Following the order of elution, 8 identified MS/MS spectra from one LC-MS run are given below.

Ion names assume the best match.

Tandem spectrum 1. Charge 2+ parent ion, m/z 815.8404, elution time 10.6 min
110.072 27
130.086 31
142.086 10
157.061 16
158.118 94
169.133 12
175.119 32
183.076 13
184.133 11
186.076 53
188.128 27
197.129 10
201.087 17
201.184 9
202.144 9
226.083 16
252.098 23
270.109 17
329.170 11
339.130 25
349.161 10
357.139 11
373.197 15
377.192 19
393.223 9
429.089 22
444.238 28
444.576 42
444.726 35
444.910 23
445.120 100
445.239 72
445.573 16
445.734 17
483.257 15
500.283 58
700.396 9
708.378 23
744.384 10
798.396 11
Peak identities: 175.12 y1 | 500.28 y4 | 708.38 y6 | 201.09 b2 | 483.26 y4-NH3 | 183.08 b2-H2O | 270.11 b3-H2O | 357.14 b4-H2O | 110.07 imm H
Match: [Acetyl]-ASSSASDC[Carbamidomethyl]DAHPVER
Probability: 90%
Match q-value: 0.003; Protein match: Myotubularin (Mtm1, Q6AXQ4); Protein positions: 2-16

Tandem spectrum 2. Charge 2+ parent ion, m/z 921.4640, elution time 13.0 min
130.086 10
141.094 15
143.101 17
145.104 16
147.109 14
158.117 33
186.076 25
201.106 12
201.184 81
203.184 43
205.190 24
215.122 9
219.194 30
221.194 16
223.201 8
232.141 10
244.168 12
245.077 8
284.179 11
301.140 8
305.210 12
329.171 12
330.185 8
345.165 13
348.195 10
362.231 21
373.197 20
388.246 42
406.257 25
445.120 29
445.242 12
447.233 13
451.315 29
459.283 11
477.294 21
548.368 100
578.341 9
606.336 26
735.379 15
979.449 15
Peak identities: 451.32 y1 | 548.37 y2 | 406.26 b1 | 477.29 b2 | 606.34 b3 | 735.38 b4 | 979.45 b6 | 459.28 b2-H2O | 578.34 a3 | 305.21 tag ion
Match: [iTRAQ8plex]-TAEEEDEADPK[iTRAQ8plex]
Probability: 99%
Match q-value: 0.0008; Protein match: Parathymosin (Ptms, P04550); Protein positions: 82-92

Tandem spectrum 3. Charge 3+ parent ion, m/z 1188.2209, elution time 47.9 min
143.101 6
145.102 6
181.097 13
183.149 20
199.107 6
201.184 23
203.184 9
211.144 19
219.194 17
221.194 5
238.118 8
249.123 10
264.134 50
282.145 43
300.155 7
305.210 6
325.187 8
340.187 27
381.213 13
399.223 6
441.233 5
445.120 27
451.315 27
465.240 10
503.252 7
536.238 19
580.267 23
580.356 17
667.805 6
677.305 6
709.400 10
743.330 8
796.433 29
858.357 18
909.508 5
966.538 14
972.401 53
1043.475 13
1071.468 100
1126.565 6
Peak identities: 451.32 y1 | 580.36 y2 | 709.40 y3 | 796.43 y4 | 909.51 y5 | 966.54 y6 | 1126.57 y7 | 465.24 b1 | 580.27 b2 | 743.33 b3 | 858.36 b4 | 972.40 b5 | 1071.47 b6 | 1043.48 a6 | 181.10 internal PT-H2O | 183.15 internal PL-CO | 199.11 internal PT | 211.14 internal PL | 249.12 internal FT | 282.15 internal PTT-H2O | 300.16 internal PTT | 340.19 internal PLE | 399.22 internal VPTT | 441.23 internal TPLE | 503.25 internal PLEY | 305.21 tag ion
Match: [iTRAQ8plex]-C[Carbamidomethyl]DYDNVPTTVFTPLEYGC[Carbamidomethyl]C[Carbamidomethyl]GLSEEK[iTRAQ8plex]
Probability: 99%
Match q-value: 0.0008; Protein match: Thioredoxin reductase 1, cytoplasmic (Txnrd1, O89049); Protein positions: 365-389

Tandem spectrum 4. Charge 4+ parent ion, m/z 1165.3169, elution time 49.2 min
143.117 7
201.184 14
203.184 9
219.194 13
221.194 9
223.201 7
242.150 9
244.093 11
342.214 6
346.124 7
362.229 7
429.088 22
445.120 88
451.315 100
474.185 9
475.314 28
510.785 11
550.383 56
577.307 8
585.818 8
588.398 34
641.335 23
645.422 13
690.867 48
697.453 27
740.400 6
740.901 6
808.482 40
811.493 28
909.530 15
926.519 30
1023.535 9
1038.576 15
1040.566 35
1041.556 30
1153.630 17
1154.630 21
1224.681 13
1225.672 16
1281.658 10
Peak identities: 451.32 y1 | 550.38 y2 | 697.45 y3 | 811.49 y4 | 926.52 y5 | 1040.57 y6 | 1224.68 y8 | 362.23 b1 | 475.31 b2 | 588.40 b3 | 645.42 b4 | 808.48 b5 | 909.53 b6 | 1038.58 b7 | 1281.66 b9 | 1023.54 y6-NH3 | 242.15 internal AGI | 244.09 internal DQ | 346.12 internal TED | 474.19 internal TEDQ | 1041.56 y6+i | 1225.67 y8+i
Match: [iTRAQ8plex]-GILGYTEDQVVSC[Carbamidomethyl]DFNSNSHSSTFDAGAGIALNDNFVK[iTRAQ8plex]
Probability: 90%
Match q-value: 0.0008

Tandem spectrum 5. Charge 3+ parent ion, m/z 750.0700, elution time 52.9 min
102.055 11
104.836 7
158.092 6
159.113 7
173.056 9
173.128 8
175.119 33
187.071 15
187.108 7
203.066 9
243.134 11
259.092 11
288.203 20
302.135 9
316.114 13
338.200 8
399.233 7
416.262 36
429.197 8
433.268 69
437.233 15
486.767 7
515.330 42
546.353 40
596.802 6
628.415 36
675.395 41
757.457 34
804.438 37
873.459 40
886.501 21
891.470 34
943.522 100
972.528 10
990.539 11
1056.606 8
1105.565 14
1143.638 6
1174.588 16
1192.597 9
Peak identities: 175.12 y1 | 288.20 y2 | 416.26 y3 | 515.33 y4 | 628.42 y5 | 757.46 y6 | 886.50 y7 | 943.52 y8 | 1056.61 y9 | 1143.64 y10 | 433.27 b1 | 546.35 b2 | 675.40 b3 | 804.44 b4 | 891.47 b5 | 990.54 b6 | 1105.57 b7 | 1192.60 b8 | 158.09 y1-NH3 | 399.23 y3-NH3 | 873.46 b5-H2O | 972.53 b6-H2O | 1174.59 b8-H2O | 159.11 internal SV-CO | 187.07 internal GE | 187.11 internal SV | 203.07 internal DS | 243.13 internal LE | 259.09 internal EE | 302.14 internal SVD | 316.11 internal GEE | 429.20 internal LGEE | 102.06 imm E
Match: [iTRAQ8plex]-QLEESVDSLGEELVQLR
Probability: 99%
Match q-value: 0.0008; Protein match: Kinesin-1 heavy chain (Kif5b, Q2PQA9); Protein positions: 659-675

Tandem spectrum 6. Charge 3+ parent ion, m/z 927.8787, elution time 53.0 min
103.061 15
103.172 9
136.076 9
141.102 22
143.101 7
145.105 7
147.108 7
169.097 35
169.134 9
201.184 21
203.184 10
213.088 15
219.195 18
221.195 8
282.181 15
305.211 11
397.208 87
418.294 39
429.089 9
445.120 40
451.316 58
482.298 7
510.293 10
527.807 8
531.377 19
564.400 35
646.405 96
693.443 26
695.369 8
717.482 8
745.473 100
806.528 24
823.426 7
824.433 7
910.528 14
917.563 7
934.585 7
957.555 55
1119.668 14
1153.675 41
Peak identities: 451.32 y1 | 564.40 y2 | 693.44 y3 | 806.53 y4 | 934.59 y5 | 1119.67 y7 | 418.29 b1 | 531.38 b2 | 646.41 b3 | 745.47 b4 | 957.56 b6 | 1153.68 b8 | 917.56 y5-NH3 | 717.48 a4 | 141.10 internal PA-CO | 169.10 internal PA | 213.09 internal PD | 282.18 internal PAL | 397.21 internal PALD | 510.29 internal PALDL | 305.21 tag ion
Match: [iTRAQ8plex]-LIDVPDPVPALDLGQQLEIK[iTRAQ8plex]
Probability: 99%
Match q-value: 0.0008

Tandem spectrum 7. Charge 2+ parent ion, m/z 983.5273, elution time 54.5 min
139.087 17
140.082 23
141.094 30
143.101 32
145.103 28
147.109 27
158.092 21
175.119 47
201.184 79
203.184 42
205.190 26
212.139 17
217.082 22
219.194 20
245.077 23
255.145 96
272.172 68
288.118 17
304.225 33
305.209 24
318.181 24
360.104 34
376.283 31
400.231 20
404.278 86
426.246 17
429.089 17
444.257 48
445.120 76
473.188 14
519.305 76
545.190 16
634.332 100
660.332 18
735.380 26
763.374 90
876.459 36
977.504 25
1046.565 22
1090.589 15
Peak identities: 175.12 y1 | 272.17 y2 | 444.26 y4 | 660.33 y6 | 977.50 y9 | 1090.59 y10 | 404.28 b1 | 519.31 b2 | 634.33 b3 | 763.37 b4 | 876.46 b5 | 1046.57 b7 | 158.09 y1-NH3 | 255.15 y2-NH3 | 426.25 y4-H2O | 376.28 a1 | 735.38 a4 | 217.08 internal SE | 245.08 internal DE | 288.12 internal SEA | 318.18 internal LGF | 360.10 internal DDE | 473.19 internal DDEI | 305.21 tag ion
Match: [iTRAQ8plex]-VDDEILGFISEATPR
Probability: 99%
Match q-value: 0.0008; Protein match: Solute carrier family 25 member 3 (Tmpo, A0A8I6AFR4); Protein positions: 534-548

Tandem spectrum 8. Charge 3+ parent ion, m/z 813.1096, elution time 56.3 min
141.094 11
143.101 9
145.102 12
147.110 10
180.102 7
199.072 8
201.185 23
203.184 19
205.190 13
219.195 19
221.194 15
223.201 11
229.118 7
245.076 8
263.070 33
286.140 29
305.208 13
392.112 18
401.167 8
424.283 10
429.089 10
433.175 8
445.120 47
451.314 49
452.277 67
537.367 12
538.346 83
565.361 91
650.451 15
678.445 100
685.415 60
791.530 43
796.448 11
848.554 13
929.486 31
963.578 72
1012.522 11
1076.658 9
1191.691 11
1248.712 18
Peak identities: 451.31 y1 | 538.35 y2 | 685.42 y3 | 929.49 y5 | 452.28 b1 | 565.36 b2 | 678.45 b3 | 791.53 b4 | 848.55 b5 | 963.58 b6 | 1076.66 b7 | 1191.69 b8 | 1248.71 b9 | 796.45 y4-H2O | 1012.52 y6-CH4SO | 424.28 a1 | 537.37 a2 | 650.45 a3 | 229.12 internal DI | 245.08 internal DE | 263.07 internal M[Oxidation]D | 286.14 internal LGD | 392.11 internal M[Oxidation]DE | 401.17 internal GDID | 433.18 internal DGLM[Oxidation] | 305.21 tag ion
Match: [iTRAQ8plex]-FLILGDIDGLM[Oxidation]DEFSK[iTRAQ8plex]
Probability: 99%
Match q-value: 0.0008; Protein match: Nuclear pore complex protein Nup107 (Nup107, P52590); Protein positions: 519-534

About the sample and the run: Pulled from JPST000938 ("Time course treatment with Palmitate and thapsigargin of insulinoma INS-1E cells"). Sample from Rattus rattus. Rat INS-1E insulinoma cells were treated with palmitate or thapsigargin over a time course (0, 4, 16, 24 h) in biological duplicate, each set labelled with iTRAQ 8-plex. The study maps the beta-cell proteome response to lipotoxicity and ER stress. Sample conditions: material: INS-1E insulinoma cells; strain: INS-1E. Digest: trypsin. Spectra were acquired by HCD fragmentation; the instrument was LTQ Orbitrap Velos.